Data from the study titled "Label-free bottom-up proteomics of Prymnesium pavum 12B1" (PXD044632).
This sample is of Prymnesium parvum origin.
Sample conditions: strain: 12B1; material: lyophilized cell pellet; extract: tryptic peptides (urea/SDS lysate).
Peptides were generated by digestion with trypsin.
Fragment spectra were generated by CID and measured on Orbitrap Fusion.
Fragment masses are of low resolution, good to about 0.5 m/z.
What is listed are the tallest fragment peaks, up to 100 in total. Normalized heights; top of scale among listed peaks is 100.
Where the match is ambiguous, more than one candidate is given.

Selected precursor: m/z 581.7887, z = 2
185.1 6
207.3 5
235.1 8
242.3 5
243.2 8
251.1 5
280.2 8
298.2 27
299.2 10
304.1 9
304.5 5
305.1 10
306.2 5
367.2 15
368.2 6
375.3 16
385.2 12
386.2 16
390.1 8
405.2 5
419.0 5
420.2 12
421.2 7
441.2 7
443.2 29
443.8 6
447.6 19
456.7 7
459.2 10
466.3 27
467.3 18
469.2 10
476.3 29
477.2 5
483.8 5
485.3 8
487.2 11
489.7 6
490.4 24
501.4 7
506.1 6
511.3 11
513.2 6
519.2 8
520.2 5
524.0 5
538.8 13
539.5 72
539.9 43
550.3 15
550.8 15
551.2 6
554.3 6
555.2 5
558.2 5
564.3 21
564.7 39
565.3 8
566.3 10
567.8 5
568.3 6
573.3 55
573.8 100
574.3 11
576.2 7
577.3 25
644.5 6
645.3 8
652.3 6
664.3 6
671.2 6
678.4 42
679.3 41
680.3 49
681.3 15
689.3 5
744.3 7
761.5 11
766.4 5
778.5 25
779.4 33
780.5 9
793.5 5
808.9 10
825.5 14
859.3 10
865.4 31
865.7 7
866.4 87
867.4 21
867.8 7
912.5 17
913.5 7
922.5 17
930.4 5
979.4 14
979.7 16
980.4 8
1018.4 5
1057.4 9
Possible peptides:
1) SPISVC[Carbamidomethyl]VDASK - 0.99
Modified residues: carbamidomethylation on C6
Theoretical neutral mass: 1161.5700 Da
Precursor error: -6.1 ppm
Matched intensity: 25%
Cleavages seen: 7 of 10
Protein's organism: Prymnesium parvum
Neutral mass: 1161.563 Da
Annotation: 305.1 is y3; 420.2 is y4; 519.2 is y5; 679.3 is y6; 778.5 is y7; 865.4 is y8; 185.1 is b2; 298.2 is b3; 385.2 is b4; 501.4 is y5-18; 280.2 is b3-18; 367.2 is b4-18; 466.3 is b5-18; 573.3 is precursor-18^2; 573.8 is precursor-17^2